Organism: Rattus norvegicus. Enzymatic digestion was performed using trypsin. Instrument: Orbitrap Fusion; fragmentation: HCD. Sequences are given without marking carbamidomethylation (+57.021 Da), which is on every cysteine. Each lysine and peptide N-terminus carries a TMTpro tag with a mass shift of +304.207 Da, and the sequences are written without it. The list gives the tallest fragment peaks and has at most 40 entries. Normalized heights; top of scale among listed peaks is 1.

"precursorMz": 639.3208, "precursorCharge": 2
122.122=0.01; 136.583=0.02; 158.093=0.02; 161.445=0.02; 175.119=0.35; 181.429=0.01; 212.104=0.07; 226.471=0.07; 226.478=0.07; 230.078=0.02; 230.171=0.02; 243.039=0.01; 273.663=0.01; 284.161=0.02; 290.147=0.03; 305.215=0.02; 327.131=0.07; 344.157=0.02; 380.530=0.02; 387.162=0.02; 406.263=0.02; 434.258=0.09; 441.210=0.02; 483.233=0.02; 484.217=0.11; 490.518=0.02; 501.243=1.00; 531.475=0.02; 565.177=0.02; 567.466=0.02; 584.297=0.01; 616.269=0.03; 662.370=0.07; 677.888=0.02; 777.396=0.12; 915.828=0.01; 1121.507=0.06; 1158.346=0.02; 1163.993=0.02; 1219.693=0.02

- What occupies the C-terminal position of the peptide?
  Arginine, R.

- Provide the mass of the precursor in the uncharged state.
  1276.627 Da, from (m/z − 1.00728) × 2.

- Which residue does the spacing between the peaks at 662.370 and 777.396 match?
  gap=115.026; residue=aspartate (D); residue mass=115.027

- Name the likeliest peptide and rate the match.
    EIDDPNDR 0.95

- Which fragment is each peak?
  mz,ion
175.119,y(1)
290.147,y(2)
501.243,y(4)
616.269,y(5)
434.258,b(1)
662.370,b(3)
777.396,b(4)
158.093,y(1)-NH3
387.162,y(3)-NH3
483.233,y(4)-H2O
484.217,y(4)-NH3
406.263,a(1)
212.104,int PN
230.078,int ND
327.131,int DPN
305.215,cleaved tag

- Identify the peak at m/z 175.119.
  You are looking at y(1) at m/z 175.119, which corresponds to the last residue (R), charge 1+.